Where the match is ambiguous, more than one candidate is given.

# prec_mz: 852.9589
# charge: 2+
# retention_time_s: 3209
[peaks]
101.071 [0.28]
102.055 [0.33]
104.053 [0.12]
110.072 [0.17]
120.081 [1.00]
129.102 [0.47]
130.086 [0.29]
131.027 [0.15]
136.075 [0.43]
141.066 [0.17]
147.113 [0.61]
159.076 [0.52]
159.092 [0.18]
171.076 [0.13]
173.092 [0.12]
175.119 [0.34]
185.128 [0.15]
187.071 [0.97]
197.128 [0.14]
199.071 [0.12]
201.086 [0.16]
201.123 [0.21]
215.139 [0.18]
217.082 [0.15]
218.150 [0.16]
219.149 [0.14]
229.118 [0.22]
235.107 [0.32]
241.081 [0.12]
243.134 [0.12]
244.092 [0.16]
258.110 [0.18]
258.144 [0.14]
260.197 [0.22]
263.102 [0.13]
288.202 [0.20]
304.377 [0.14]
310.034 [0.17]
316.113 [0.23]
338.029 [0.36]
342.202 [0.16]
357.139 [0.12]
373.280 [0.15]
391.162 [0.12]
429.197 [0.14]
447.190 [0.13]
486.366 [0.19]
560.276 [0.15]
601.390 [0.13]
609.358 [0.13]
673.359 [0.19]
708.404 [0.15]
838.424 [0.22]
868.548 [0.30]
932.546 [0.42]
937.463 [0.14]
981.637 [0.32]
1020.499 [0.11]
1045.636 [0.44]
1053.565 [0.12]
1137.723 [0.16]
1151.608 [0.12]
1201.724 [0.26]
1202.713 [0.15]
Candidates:
1. GQ(deam)ESTGVIAM(ox)IDLLIK, 0.98
PTMs: deamidation on Q2 and oxidation on M10 | Molecular formula: C74H129N17O26S | Theoretical neutral mass: 1703.9015 Da | Error: +1.0 ppm | Matched intensity: 44% | Bond coverage: 10 of 15 | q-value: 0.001 | From protein: Uncharacterized protein (PCOR1329_LOCUS66433, A0ABN9WDR3) | Position in protein: 601-616 | Precursor neutral mass: 1703.903 Da
Interpreted peaks: 147.113 (y1), 260.197 (y2), 373.280 (y3), 486.366 (y4), 601.390 (y5), 932.546 (y8), 1045.636 (y9), 1201.724 (y11), 187.071 (b2), 316.113 (b3), 129.102 (y1-H2O), 130.086 (y1-NH3), 868.548 (y8-CH4SO), 981.637 (y9-CH4SO), 1137.723 (y11-CH4SO), 159.076 (a2), 258.144 (internal TGV), 342.202 (internal IDL), 447.190 (internal AM(ox)ID), 102.055 (imm(E)), 104.053 (imm(M))

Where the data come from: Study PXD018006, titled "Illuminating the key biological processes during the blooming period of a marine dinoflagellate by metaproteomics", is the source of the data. organism=Prorocentrum donghaiense. Trypsin digestion, Strata-X C18 desalting, high-pH reversed-phase fractionation into 10 fractions, each analysed twice by nano-LC-MS/MS on a Q Exactive HF, data-dependent top-30 acquisition, label-free. Sample details: material: cells (field phytoplankton); setting: coastal sea, dinoflagellate bloom area; extract: tryptic peptides, high-pH reversed-phase fraction. Digest: trypsin. The peptide ions were fragmented by HCD; the mass spectrometer was Q Exactive HF.